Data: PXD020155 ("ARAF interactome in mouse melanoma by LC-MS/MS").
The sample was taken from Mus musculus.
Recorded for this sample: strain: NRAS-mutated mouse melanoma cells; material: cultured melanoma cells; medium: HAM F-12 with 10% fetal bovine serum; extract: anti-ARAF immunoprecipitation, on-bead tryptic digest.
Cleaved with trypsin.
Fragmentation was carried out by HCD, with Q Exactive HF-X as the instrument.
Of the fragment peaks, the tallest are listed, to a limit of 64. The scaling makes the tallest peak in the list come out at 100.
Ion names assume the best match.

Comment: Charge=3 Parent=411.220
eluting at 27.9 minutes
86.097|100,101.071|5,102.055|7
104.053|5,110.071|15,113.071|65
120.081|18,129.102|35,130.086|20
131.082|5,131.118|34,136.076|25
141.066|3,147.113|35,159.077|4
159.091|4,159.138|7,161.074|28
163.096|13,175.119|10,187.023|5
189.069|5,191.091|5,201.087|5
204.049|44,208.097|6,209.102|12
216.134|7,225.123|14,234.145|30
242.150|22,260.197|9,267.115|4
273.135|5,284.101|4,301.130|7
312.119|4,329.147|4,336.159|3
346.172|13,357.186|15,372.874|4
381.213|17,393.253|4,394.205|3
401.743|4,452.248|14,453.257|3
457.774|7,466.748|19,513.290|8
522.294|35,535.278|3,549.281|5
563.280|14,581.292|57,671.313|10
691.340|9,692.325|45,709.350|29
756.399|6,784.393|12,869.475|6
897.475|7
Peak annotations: 86.097: immonium L/I; 101.071: immonium Q; 102.055: immonium E; 104.053: immonium M; 129.102: y1-H2O; 130.086: y1-NH3; 147.113: y1; 161.074: a2; 189.069: b2; 260.197: y2; 393.253: y6^2; 457.774: y7^2; 513.290: y8-H2O^2; 522.294: y8^2
Proposed peptide: GMEERQQLIK
Posterior probability: 99%
Chemical formula: C51H90N16O17S
Share of listed intensity explained: 31%
Protein match: Transcriptional repressor p66-beta (Gatad2b, Q8VHR5)
Organism: Mus musculus
Precursor neutral mass: 1230.638 Da
Order not fixed by the main ion series: G1-M2, R5-L8
Another precursor seems to contribute: LQEAFSK (2+, m/z 411.72): 234.145: y2; 242.150: b2; 381.213: y3; 452.248: y4; 581.292: y5; 709.350: y6